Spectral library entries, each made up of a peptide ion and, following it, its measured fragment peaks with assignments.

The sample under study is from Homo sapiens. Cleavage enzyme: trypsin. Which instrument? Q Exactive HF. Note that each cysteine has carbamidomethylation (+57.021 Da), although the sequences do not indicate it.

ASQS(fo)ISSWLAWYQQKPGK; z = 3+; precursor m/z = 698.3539
1218.659 26.8 "y10"
1105.576 70.0 "y9"
1034.543 59.5 "y8"
959.473 9.0 "y16-NH3++"
903.961 15.4 "y15++"
883.433 9.2
848.461 69.5 "y7"
809.448 16.1
789.905 22.2 "y13++"
734.361 10.5
685.402 27.5 "y6"
668.373 17.2 "y6-NH3"
571.248 9.8
557.344 15.7 "y5"
545.270 9.1
474.231 9.3 "int. ISSW"
429.283 24.9 "y4"
420.188 9.3 "int. YQQ"
402.161 28.8 "b4"
361.150 13.3 "int. SSW"
357.176 8.8 "int. QS(fo)I"
343.139 14.8 "int. SSW-H2O"
331.125 20.4 "int. SQS(fo)"
314.098 9.6
301.187 100.0 "y3"
292.130 11.3 "int. YQ"
274.118 8.9 "int. SW"
269.124 12.0 "b3-H2O"
257.161 12.9 "int. QK"
244.093 25.7 "int. QS(fo)"
229.119 10.8 "int. S(fo)I"
226.083 9.4 "int. QS(fo)-H2O"
216.098 19.6 "int. SQ"
204.134 16.1 "y2"
201.123 15.4 "int. IS"
198.088 10.3 "int. SQ-H2O"
181.060 12.9
159.092 73.7 "immonium W"
159.077 25.0 "b2"
147.113 17.7 "y1"
How sure: very likely, 90%